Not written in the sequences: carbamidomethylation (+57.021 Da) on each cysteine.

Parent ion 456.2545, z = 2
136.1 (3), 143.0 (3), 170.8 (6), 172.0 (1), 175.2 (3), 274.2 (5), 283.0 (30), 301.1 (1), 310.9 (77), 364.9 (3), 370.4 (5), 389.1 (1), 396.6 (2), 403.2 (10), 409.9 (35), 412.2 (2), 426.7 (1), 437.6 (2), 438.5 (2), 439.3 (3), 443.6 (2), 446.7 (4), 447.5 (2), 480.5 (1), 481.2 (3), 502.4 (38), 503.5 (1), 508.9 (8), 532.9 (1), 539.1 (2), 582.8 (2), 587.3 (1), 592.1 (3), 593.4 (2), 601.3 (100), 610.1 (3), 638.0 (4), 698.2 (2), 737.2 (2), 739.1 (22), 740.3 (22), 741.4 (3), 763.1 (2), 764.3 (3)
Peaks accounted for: 175.2 [y(1) +R], 274.2 [y(2) +V], 403.2 [y(3) +E], 502.4 [y(4) +V], 601.3 [y(5) +V], 764.3 [y(6) +Y], 310.9 [b(2) +FY], 409.9 [b(3) +V], 508.9 [b(4) +V], 638.0 [b(5) +E], 283.0 [a(2)], 481.2 [a(4)], 610.1 [a(5)], 136.1 [Y immonium], 503.5 [y(4)+i]
Best match: FYVVEVR (prob. 99%)
Calculated mass: 910.4913 Da | Precursor mass error: +3.5 ppm | Matched intensity: 76% | Bond coverage: 6 of 6 | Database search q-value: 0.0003 | Source protein: Transcription termination/antitermination protein NusA (nusA, B2UQQ4) | Residues: 185-191 | Species: Akkermansia muciniphila | Neutral mass: 910.494 Da | Stretches of unproven order: none

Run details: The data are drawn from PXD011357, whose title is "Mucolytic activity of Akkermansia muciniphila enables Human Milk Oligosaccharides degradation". The specimen is from Akkermansia muciniphila ATCC BAA-835. The study asks whether Akkermansia muciniphila can grow on human milk and degrade human milk oligosaccharides using its mucin-degrading enzymes. Label-free proteomics compared cells grown in basal medium with purified mucin (15 h) against cells grown with 10% human milk (48 h), with 4 biological replicates each and each gel lane cut into three slices. Experimental condition: strain: Muc T (ATCC BAA-835); material: cells; genotype: wild type; medium: basal medium with 0.5% purified mucin; time: 15 h. Protein digestion was performed with trypsin. Peptides were fragmented with CID and the spectra were recorded on LTQ Orbitrap. Fragment masses are of low resolution, good to about 0.5 m/z.